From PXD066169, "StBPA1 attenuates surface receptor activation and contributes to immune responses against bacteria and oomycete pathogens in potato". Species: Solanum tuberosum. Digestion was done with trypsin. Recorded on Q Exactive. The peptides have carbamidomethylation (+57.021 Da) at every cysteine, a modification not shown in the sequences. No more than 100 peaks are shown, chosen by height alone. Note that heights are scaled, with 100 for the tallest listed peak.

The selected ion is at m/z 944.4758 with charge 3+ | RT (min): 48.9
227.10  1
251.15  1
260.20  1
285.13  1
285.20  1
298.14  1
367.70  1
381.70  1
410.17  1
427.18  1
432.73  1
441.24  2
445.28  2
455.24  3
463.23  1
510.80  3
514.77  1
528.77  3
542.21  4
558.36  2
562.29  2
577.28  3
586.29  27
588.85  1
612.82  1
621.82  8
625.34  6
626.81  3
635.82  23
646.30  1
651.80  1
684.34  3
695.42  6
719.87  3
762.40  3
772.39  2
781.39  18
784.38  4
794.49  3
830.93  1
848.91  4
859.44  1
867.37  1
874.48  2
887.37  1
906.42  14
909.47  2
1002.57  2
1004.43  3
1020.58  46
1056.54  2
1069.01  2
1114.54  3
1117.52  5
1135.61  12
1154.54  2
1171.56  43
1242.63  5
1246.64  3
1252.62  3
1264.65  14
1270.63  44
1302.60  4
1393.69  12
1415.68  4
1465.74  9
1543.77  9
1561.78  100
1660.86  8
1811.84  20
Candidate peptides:
* RKPQDHFFDVPAEEDPEVHLGQLK (0.99)
Modified residues: none
Chemical formula: C127H191N35O39
Precursor mass error: +0.6 ppm
Bond coverage: 17 of 23
Observed mass: 2830.406 Da
Order taken from the database: R1-K2, P3-D5, P16-E17, G21-Q22, L23-K24
Identified fragments: 1561.78 (y14+) | 1020.58 (y9+) | 1270.63 (b10+) | 1171.56 (b9+) | 586.29 (b9++) | 635.82 (b10++) | 1811.84 (b15+) | 781.39 (y14++) | 906.42 (b15++) | 1264.65 (y11+) | 1135.61 (y10+) | 1393.69 (y12+) | 1543.77 (y14-H2O+) | 1660.86 (y15+) | 695.42 (y6+) | 625.34 (b5+) | 1242.63 (a10+) | 848.91 (b14++) | 542.21 (int. PAEED) | 784.38 (b13++) | 794.49 (y7+) | 719.87 (b12++) | 510.80 (y9++) | 455.24 (b7++) | 762.40 (b6+) | 577.28 (b9-H2O++) | 684.34 (b11++) | 528.77 (b8++) | 1252.62 (b10-H2O+) | 1246.64 (y11-H2O+) | 626.81 (b10-H2O++) | 909.47 (b7+) | 1069.01 (b18++) | 1002.57 (y9-H2O+) | 1154.54 (b9-NH3+) | 558.36 (y5+) | 772.39 (y14-H2O++) | 445.28 (y4+) | 1056.54 (b8+) | 830.93 (y15++) | 381.70 (b6++) | 427.18 (int. PAEE) | 298.14 (int. PAE) | 463.23 (int. PEVH) | 410.17 (int. FFD) | 285.20 (b2+) | 260.20 (y2+) | 285.13 (int. HF) | 251.15 (int. HL) | 227.10 (int. PE)